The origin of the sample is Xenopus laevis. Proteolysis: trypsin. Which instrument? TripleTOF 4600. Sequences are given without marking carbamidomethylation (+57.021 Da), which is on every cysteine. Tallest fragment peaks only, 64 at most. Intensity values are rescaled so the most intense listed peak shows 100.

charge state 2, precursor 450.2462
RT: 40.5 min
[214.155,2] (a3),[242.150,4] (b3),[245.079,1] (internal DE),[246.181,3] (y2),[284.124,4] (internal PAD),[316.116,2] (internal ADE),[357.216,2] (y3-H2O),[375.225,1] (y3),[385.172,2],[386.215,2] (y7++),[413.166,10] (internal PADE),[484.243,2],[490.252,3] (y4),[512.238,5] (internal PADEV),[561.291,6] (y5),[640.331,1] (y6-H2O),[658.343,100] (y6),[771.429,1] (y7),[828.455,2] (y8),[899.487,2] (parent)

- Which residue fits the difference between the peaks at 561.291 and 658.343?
  The residue mass of proline (P) is 97.053, which matches the gap of 97.052.

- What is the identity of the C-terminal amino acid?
  K, lysine.

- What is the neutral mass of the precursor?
  898.478 Da, the result of (m/z minus 1.00728) times 2.

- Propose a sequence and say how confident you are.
  AGIPADEVK
Est. probability: 0.99

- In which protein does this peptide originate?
  Acetyl-CoA acetyltransferase A, mitochondrial (acat1-a, Q6NU46), residues 72 to 80; number of other genes with the same peptide: 2.